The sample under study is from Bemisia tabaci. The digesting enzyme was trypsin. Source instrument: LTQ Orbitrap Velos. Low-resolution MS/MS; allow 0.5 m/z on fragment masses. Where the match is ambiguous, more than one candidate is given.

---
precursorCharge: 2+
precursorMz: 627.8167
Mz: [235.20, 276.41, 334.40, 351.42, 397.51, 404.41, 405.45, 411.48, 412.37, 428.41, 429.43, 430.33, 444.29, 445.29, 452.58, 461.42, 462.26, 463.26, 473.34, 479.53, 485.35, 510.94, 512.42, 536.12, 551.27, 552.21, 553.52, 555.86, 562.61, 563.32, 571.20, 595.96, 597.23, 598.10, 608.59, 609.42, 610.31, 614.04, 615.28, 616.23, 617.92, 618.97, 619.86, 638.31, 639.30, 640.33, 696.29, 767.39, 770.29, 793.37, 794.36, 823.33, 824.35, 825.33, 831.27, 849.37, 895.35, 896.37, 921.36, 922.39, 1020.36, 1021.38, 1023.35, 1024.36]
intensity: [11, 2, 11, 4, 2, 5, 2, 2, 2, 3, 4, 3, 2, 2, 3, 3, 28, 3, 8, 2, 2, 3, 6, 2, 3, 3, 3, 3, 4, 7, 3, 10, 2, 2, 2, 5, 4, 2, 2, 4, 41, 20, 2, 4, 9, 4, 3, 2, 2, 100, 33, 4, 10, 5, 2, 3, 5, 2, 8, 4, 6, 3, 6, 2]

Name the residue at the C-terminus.
Arginine, written R.

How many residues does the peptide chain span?
It contains 13 residues.

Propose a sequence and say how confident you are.
SM(+15.99)VQPGPGGPVGR (99%)

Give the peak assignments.
  235.20 b2+
  334.40 b3+
  462.26 b4+
  463.26 b4+ isotope
  616.23 b6+
  639.30 y7+
  640.33 y7+ isotope
  770.29 b8+
  793.37 y9+
  794.36 y9+ isotope
  921.36 y10+
  922.39 y10+ isotope
  1020.36 y11+
  1021.38 y11+ isotope
  1023.35 b11+
  1024.36 b11+ isotope

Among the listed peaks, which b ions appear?
b2, b3, b4, b6, b8 and b11.

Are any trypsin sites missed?
There are none.

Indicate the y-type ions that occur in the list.
y7, y9, y10 and y11.